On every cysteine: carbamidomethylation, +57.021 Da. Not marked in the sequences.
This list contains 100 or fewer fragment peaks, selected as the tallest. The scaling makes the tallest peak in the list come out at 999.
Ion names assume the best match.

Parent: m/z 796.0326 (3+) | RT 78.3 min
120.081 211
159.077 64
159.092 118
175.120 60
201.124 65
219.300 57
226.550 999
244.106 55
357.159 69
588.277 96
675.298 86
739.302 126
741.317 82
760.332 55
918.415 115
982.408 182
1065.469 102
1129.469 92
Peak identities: 120.081 = immonium F; 982.408 = y8; 739.302 = y6; 159.092 = immonium W; 918.415 = y8-CH4SO; 588.277 = y5-CH4SO; 1129.469 = y9; 357.159 = int. PCV; 201.124 = b2; 175.120 = y1
Possible identities:
1. ISDSPCVLVTGQFGWSSNM(ox)ER (prob. 90%)
Modified residues: oxidation on M19
Elemental formula: C101H156N28O35S2
Theoretical neutral mass: 2385.0729 Da
Precursor mass error: +1.3 ppm
Matched intensity: 43%
Bonds covered: 5 of 20
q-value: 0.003
Measured neutral mass: 2385.076 Da
Order not fixed by the main ion series: I1-S2, D3-Q12, G14-W15, S16-E20

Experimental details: The sample analysed here came from Fomitopsis pinicola. Protein cleavage by trypsin. The experiment used Orbitrap Exploris 480 as its mass spectrometer.